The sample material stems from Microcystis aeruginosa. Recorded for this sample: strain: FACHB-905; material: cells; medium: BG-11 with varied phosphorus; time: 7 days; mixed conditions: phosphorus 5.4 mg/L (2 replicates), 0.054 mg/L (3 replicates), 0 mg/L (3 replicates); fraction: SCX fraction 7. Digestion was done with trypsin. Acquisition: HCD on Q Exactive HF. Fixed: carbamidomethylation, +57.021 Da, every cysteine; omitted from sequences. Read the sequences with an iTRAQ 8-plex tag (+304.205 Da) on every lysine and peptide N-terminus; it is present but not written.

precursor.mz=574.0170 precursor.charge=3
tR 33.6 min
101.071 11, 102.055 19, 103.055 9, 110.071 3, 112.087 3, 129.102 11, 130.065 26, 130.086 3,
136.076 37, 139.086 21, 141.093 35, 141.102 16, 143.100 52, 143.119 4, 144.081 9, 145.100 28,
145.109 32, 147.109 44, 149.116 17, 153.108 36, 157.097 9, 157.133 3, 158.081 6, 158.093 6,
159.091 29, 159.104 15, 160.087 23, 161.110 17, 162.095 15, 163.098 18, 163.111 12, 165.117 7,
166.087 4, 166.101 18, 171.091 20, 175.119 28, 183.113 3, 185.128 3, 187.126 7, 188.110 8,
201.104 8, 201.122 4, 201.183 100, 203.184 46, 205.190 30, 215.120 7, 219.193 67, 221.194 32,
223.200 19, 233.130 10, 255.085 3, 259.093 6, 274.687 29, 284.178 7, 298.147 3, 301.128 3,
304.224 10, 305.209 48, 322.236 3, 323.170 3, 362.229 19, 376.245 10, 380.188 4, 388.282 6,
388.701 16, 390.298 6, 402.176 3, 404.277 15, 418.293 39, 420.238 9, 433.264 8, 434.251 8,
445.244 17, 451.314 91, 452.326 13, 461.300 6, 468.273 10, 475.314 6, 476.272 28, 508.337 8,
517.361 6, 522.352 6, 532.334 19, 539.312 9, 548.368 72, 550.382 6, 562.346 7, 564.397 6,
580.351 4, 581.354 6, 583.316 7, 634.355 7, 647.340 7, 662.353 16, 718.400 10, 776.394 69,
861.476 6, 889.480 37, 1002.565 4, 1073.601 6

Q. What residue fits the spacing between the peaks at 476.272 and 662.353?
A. Peak-to-peak difference 186.081; matches tryptophan (W), residue mass 186.079.

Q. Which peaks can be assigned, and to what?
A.
* 451.31 = y1 +K
* 548.37 = y2 +P
* 274.69 = y2++
* 362.23 = b1 +G
* 476.27 = b2 +N
* 662.35 = b3 +W
* 776.39 = b4 +N
* 889.48 = b5 +I
* 1002.57 = b6 +I
* 1073.60 = b7 +A
* 634.36 = a3
* 159.09 = W immonium
* 305.21 = cleaved tag

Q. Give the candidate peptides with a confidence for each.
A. GNWNIIAVPK - secure, 99%

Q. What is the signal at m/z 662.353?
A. m/z 662.353 is due to b3, that is, the first 3 residues (GNW), charge 1+.

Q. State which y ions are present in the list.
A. y1 and y2.

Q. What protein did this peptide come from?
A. Phosphofructokinase (MAE_38160, B0JPR4), residues 137 to 146.